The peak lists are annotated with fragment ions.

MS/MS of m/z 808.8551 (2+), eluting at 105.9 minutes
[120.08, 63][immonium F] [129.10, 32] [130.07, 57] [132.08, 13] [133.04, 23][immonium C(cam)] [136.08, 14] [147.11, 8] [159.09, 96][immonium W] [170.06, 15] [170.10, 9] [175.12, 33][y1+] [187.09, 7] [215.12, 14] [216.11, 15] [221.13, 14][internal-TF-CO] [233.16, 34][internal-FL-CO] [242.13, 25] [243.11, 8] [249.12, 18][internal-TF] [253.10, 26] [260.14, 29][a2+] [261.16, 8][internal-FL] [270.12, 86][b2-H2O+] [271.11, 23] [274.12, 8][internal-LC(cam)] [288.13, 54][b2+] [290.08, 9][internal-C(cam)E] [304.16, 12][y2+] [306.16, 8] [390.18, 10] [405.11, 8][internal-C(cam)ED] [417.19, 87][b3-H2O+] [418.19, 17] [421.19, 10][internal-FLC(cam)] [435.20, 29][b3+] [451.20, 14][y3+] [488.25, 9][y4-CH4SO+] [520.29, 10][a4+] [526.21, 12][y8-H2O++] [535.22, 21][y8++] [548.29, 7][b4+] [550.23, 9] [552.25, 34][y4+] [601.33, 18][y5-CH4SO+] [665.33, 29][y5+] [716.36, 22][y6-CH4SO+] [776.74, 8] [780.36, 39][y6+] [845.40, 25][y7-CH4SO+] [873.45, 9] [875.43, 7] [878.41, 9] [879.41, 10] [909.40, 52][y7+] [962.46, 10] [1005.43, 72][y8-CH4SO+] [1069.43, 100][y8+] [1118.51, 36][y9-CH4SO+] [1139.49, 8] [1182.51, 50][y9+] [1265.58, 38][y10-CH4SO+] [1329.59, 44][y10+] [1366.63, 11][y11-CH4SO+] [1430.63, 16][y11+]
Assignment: WTFLC(cam)EDLTM(ox)ER
Match probability: 0.99
Mods: carbamidomethylation on C5 and oxidation on M10
Theoretical neutral mass: 1615.7011 Da
Backbone bonds with an ion: 11 of 11
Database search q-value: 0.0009
Protein: Uncharacterized protein (NEMVEDRAFT_v1g243058, A7S5T2)
Measured neutral mass: 1615.696 Da

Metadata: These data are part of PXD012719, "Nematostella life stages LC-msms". Origin (species): Nematostella vectensis. Proteins were digested with trypsin. MS instrument: Q Exactive | fragmentation: HCD.